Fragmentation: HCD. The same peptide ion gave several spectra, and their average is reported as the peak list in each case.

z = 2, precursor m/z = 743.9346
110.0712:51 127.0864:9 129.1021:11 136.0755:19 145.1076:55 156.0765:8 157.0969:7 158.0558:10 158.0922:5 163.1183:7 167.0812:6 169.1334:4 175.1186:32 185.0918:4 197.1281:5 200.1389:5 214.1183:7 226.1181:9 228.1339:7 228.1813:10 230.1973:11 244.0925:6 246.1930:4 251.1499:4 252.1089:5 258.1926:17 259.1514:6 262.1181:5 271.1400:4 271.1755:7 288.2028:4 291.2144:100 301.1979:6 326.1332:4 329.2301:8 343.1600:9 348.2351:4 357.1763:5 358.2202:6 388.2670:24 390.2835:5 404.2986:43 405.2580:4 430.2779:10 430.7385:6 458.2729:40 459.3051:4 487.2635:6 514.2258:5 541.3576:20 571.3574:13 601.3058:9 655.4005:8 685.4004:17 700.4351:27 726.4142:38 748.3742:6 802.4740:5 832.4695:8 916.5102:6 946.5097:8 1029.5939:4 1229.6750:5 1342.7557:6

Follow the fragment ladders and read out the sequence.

The precursor, m/z 743.9346 with charge state 2+, has neutral mass 1485.855 Da.

y-ion series, C-terminus onward, starting at 19.018 (water plus a proton):
y1 291.2144: +272.1966 = K(+144.10)
y2 404.2986: +113.0842 = L/I
y3 541.3576: +137.0590 = H
y4 655.4005: +114.0429 = N
y5 802.4740: +147.0735 = F
y6 916.5102: +114.0362 = N
y7 1029.5939: +113.0837 = L/I
y9 1229.6750: +200.0811 = a mass that would fit A + E, or C + P
Remainder from the last y ion to MH+: 257.19 = L/I with the terminal +144.10

For the b series, read from the N-terminus and start from a proton (1.007):
b1 258.1926: +257.1853 = L/I with the terminal +144.10
b2 329.2301: +71.0375 = A
b3 458.2729: +129.0428 = E
b4 571.3574: +113.0845 = L/I
b5 685.4004: +114.0430 = N
b6 832.4695: +147.0691 = F
b7 946.5097: +114.0402 = N
From the last b ion up to MH+ less water: 522.34 = an open gap

The assignment is (+144.10)-LAELNFNHLK(+144.10), and calculation gives its mass as 1485.855 Da. The ladders do not distinguish L from I.

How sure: very strong, 99%
Ions assigned: 291.2144 [y1] | 404.2986 [y2] | 541.3576 [y3] | 655.4005 [y4] | 802.4740 [y5] | 916.5102 [y6] | 1029.5939 [y7] | 1229.6750 [y9] | 258.1926 [b1] | 329.2301 [b2] | 458.2729 [b3] | 571.3574 [b4] | 685.4004 [b5] | 832.4695 [b6] | 946.5097 [b7] | 230.1973 [a1] | 430.2779 [a3] | 200.1389 [int(LN-CO)] | 228.1339 [int(LN)] | 251.1499 [int(HL)] | 252.1089 [int(NH)] | 262.1181 [int(NF)] | 357.1763 [int(ELN)] | 110.0712 [imm H] | 145.1076 [intact tag]